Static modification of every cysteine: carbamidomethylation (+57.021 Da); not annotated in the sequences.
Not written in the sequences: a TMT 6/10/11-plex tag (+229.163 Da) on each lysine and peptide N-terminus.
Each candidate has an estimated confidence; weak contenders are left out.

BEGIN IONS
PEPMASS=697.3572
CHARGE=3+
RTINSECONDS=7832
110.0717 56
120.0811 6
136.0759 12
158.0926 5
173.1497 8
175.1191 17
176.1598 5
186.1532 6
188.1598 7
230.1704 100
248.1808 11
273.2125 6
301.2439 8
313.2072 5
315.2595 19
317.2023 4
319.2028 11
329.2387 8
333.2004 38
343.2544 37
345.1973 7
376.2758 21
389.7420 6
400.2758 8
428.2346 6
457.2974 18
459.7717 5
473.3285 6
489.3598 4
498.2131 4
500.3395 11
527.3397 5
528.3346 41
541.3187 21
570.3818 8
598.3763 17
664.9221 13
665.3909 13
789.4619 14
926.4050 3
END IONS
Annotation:
| m/z | ion |
|---|---|
| 110.0717 | immonium H |
| 136.0759 | immonium Y |
| 158.0926 | y1-NH3 |
| 175.1191 | y1 |
| 230.1704 | tag ion |
| 301.2439 | a1 |
| 329.2387 | b1 |
| 333.2004 | b5^2 |
| 389.7420 | b6^2 |
| 400.2758 | b2 |
| 457.2974 | b3 |
| 459.7717 | b8-H2O^2 |
| 498.2131 | y3 |
| 500.3395 | a4 |
| 528.3346 | b4 |
| 665.3909 | b5 |
| 926.4050 | y7 |
Best match: VAGAHLASIDEAVEYCR (99%)
Elemental formula: C87[13C]4H145N24[15N]O29S
Calculated monoisotopic mass: 2089.0465 Da
Precursor mass error: +1.5 ppm
Matched intensity: 59%
Backbone bonds with an ion: 9 of 16
Neutral mass: 2089.050 Da
Order taken from the database: A7-D10, E11-E14, Y15-C16

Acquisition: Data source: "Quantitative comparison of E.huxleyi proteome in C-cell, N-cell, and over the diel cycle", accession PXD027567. The sample is from Emiliania huxleyi. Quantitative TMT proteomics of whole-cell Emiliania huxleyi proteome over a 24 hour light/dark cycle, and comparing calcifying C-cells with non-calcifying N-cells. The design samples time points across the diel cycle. The sample was digested using trypsin. Instrument: Q Exactive HF (fragmentation by HCD).